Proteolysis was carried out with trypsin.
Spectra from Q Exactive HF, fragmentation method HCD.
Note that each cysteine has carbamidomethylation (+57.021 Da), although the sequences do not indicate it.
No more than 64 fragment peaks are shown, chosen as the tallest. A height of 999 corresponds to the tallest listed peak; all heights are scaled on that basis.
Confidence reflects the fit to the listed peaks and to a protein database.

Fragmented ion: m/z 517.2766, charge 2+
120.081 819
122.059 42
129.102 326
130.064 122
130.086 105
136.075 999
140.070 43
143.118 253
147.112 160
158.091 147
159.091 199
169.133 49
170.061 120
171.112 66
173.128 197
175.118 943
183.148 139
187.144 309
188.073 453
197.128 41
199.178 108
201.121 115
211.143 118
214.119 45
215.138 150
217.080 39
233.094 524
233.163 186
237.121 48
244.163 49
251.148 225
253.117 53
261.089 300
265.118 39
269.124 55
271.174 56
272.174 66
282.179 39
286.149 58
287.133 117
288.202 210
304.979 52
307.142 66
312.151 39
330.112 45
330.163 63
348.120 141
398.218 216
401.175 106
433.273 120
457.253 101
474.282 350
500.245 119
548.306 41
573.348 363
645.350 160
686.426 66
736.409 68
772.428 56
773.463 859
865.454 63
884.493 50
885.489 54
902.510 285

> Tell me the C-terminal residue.
Residue: arginine (R).

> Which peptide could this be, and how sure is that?
MESLVWIR
Match confidence: 99%

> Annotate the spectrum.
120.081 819 unknown
122.059 42 unknown
129.102 326 unknown
130.064 122 unknown
130.086 105 unknown
136.075 999 unknown
140.070 43 unknown
143.118 253 unknown
147.112 160 unknown
158.091 147 y1-NH3
159.091 199 imm(W)
169.133 49 unknown
170.061 120 unknown
171.112 66 unknown
173.128 197 int. SL-CO
175.118 943 y1
183.148 139 unknown
187.144 309 unknown
188.073 453 unknown
197.128 41 unknown
199.178 108 unknown
201.121 115 int. SL
211.143 118 unknown
214.119 45 unknown
215.138 150 unknown
217.080 39 int. ES
233.094 524 a2
233.163 186 unknown
237.121 48 unknown
244.163 49 unknown
251.148 225 unknown
253.117 53 unknown
261.089 300 b2
265.118 39 unknown
269.124 55 unknown
271.174 56 y2-NH3
272.174 66 unknown
282.179 39 unknown
286.149 58 unknown
287.133 117 unknown
288.202 210 y2
304.979 52 unknown
307.142 66 unknown
312.151 39 unknown
330.112 45 b3-H2O
330.163 63 int. ESL
348.120 141 b3
398.218 216 unknown
401.175 106 unknown
433.273 120 unknown
457.253 101 y3-NH3
474.282 350 y3
500.245 119 unknown
548.306 41 unknown
573.348 363 y4
645.350 160 unknown
686.426 66 y5
736.409 68 unknown
772.428 56 unknown
773.463 859 y6
865.454 63 unknown
884.493 50 y7-H2O
885.489 54 y7-H2O M+1
902.510 285 y7

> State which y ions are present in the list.
y1, y2, y3, y4, y5, y6 and y7.

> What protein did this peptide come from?
D-ribitol-5-phosphate cytidylyltransferase (Crppa, Q5RJG7), residues 384 to 391.